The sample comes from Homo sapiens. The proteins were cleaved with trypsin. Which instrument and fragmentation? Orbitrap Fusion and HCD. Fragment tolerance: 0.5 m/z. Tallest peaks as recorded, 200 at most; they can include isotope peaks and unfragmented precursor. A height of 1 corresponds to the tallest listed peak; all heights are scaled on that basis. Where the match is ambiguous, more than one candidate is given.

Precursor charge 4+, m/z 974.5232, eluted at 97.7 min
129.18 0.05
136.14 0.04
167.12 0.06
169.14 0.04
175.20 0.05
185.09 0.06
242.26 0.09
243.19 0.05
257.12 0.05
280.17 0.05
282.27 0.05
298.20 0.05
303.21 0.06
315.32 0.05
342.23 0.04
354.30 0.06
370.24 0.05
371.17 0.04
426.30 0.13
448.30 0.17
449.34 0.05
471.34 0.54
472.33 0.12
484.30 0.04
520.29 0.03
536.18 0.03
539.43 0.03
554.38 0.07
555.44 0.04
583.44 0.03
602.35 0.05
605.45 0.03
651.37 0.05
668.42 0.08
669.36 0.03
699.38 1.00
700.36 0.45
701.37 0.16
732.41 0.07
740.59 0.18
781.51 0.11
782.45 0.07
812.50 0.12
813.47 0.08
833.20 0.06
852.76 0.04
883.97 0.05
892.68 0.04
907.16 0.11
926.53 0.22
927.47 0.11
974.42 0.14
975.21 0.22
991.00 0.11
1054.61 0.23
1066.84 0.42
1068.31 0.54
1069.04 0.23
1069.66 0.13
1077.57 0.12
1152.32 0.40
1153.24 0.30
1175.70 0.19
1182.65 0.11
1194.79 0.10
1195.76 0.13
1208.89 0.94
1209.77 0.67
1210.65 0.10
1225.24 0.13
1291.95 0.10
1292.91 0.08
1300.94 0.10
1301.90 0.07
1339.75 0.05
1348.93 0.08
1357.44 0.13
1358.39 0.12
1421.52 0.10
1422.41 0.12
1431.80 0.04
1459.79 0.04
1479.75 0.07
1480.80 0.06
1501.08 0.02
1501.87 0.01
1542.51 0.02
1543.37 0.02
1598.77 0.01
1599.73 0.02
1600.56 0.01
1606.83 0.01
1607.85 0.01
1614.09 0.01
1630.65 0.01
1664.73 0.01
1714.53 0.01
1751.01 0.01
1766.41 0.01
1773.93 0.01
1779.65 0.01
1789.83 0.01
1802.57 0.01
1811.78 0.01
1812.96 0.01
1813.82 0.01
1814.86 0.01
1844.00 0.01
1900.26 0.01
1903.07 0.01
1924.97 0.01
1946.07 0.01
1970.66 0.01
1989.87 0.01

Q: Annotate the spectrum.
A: 175.20 (y1); 303.21 (y2); 471.34 (y4); 602.35 (y5); 699.38 (y6); 812.50 (y7); 926.53 (y8); 1054.61 (y9); 1182.65 (y10); 1479.75 (y13); 740.59 (y13++); 242.26 (b2); 370.24 (b4); 554.38 (b6); 1077.57 (b10); 539.43 (b10++); 1068.31 (b19++); 1152.32 (b21++); 1208.89 (b22++); 1300.94 (b24++); 1357.44 (b25++); 1421.52 (b26++); 991.00 (b27+++); 1542.51 (b28++); 1175.70 (y21-H2O++); 282.27 (b3-NH3); 536.18 (b6-H2O); 1291.95 (b24-H2O++); 342.23 (a4); 472.33 (y4 isotope); 700.36 (y6 isotope); 813.47 (y7 isotope); 927.47 (y8 isotope); 1480.80 (y13 isotope)

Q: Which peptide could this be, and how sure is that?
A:
1. IQGAPSSHWLPQQPHFPLLPALPSLQQNLPMPAQR (prob. 0.99)

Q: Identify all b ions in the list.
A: b2, b4, b6, b10, b19, b21, b22, b24, b25, b26, b27 and b28.

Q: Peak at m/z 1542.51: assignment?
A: The ion b28++ accounts for m/z 1542.51: the first 28 residues (IQGAPSSHWLPQQPHFPLLPALPSLQQN), charge 2+.

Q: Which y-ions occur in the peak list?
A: y1, y2, y4, y5, y6, y7, y8, y9, y10 and y13.